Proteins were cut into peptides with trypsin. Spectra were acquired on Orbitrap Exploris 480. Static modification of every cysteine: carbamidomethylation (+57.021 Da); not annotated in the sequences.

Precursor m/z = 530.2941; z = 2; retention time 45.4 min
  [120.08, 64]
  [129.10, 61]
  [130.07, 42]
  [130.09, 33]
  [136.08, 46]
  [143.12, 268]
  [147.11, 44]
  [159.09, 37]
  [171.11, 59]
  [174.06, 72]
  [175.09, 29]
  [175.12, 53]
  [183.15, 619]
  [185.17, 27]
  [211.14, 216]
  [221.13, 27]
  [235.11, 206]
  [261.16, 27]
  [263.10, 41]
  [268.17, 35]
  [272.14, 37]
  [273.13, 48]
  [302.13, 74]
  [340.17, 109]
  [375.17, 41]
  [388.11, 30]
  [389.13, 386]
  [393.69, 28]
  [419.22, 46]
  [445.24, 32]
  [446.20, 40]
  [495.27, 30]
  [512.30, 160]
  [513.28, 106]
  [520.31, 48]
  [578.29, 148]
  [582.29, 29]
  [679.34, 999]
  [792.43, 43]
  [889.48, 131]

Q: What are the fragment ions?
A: 147.11 y1; 419.22 y4; 582.29 y5; 679.34 y6; 340.17 y6^2+; 792.43 y7; 889.48 y8; 445.24 y8^2+; 171.11 b2; 268.17 b3; 129.10 y1-H2O; 130.09 y1-NH3; 143.12 a2; 183.15 internal-IP-CO; 211.14 internal-IP; 375.17 internal-PYN; 446.20 internal-PYNA; 136.08 Imm-Y

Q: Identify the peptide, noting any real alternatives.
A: GIPIPYNASK, 99%

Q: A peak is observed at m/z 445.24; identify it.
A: m/z 445.24 is y8^2+: the last 8 residues (PIPYNASK), charge 2+.